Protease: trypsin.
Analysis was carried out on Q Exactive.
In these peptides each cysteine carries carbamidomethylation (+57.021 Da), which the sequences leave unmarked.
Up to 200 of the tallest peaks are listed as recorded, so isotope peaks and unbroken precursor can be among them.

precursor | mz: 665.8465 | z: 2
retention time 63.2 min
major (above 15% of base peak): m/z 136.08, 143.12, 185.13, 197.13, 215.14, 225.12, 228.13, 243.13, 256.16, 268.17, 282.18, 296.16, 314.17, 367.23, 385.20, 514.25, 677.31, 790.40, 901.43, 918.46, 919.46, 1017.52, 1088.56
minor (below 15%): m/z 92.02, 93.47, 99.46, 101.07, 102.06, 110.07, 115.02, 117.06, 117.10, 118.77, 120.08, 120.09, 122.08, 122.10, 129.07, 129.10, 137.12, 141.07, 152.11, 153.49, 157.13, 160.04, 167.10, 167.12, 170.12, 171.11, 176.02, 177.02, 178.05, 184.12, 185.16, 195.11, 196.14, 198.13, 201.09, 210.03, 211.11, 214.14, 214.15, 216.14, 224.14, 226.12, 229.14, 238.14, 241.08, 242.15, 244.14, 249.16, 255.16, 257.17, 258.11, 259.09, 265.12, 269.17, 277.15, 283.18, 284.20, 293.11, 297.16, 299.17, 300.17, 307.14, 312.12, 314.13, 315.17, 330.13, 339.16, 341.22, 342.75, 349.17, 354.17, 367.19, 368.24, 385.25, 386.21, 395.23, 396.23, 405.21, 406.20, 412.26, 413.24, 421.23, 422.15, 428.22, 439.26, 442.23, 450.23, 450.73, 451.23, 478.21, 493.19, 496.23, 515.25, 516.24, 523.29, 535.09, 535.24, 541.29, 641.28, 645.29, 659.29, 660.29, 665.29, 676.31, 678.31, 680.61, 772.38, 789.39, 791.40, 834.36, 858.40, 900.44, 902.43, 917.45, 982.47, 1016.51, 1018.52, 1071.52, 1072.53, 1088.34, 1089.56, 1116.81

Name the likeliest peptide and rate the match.
ELAVQIYEEAR[Label:13C(6)15N(4)], probability 0.99

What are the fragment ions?
ion	m/z
a2	215.14
y7	918.46
y5	677.31
y6	790.40
b2	243.13
y2	256.16
y1	185.13
b3	314.17
int. AV-28	143.12
y8	1017.52
b3-18	296.16
y7+i	919.46
y7-17	901.43
y9	1088.56
int. VQ	228.13
Imm-Y	136.08
y3	385.20
b2-18	225.12
y4	514.25
y6+i	791.40
y5+i	678.31
Imm-Q	101.07
y9+i	1089.56
int. AV	171.11
y8+i	1018.52
int. AVQ	299.17
b4-18	395.23
y7-18	900.44
y7-18(2+)	450.73
a1	102.06
int. QI-28	214.15
int. YE	293.11
y7-17+i	902.43
a2+i	216.14
b3+i	315.17
b2+i	244.14
y7-18(2+)+i	451.23
int. QI	242.15
int. YEE	422.15
b4	413.24
y5(2+)	339.16
int. LAVQ	412.26
a4	385.25
int. EE	259.09
int. IY	277.15
int. YE-28	265.12
int. QIY	405.21
b3-18+i	297.16
int. IYEE	535.24
y6-18	772.38
int. VQI	341.22
int. EE-18	241.08
int. IYE	406.20
y1-18	167.12
int. IY-28	249.16
y3+i	386.21
b5-18	523.29
int. YEEA	493.19
int. LAV	284.20
int. EEA-18	312.12
int. AVQ+i	300.17
y2+i	257.17
int. VQ+i	229.14
y4+i	515.25
int. EEA	330.13
int. EA	201.09

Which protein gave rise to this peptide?
ATP-dependent RNA helicase DDX3X (DDX3X, O00571), residues 277 to 287 (shared; other genes: 1).